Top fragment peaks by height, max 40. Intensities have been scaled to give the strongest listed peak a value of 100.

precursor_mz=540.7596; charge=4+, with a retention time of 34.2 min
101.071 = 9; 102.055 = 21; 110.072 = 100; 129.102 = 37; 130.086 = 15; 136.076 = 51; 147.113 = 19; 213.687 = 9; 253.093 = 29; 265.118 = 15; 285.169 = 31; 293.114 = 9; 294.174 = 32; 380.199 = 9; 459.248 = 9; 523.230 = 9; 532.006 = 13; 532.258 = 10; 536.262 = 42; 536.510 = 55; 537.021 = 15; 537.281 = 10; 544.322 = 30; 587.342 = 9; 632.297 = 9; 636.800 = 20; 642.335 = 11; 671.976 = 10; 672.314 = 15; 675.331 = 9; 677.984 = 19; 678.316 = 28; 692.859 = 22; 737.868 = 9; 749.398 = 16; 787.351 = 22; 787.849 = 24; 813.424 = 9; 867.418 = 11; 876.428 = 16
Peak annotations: y1 = 147.113, y4 = 587.342, y4^2+ = 294.174, y6^2+ = 380.199, y12^2+ = 737.868, y14^2+ = 876.428, b2 = 253.093, b5 = 523.230, b11^2+ = 636.800, b14^2+ = 787.351, b17^3+ = 671.976, y1-18 = 129.102, y1-17 = 130.086, y14-18^2+ = 867.418, p-18^4+ = 536.262, p-17^4+ = 536.510, E immonium = 102.055, H immonium = 110.072, Y immonium = 136.076, b17^3+ isotope = 672.314, b14^2+ isotope = 787.849
Possible identities:
1. HDGVNYIRTSEEGDFRHK: 0.90
PTMs: none; Chemical formula: C92H138N30O31; Monoisotopic mass: 2159.0144 Da; Mass error: -2.4 ppm; Protein's organism: Mus musculus; Residues the ladder does not order: H1-D2, G3-V4, I7-E11, G13-D14, F15-H17

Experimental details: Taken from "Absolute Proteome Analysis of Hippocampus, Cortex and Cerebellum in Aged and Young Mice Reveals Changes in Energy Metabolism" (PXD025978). Sampled organism(s): Mus musculus. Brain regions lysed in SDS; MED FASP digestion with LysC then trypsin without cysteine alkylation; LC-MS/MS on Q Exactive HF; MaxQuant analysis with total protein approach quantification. Conditions of this sample: strain: C57BL/10J; extract: SDS lysate, MED FASP LysC and trypsin digest. Protease: trypsin. Acquisition details: instrument Q Exactive HF, fragmentation HCD.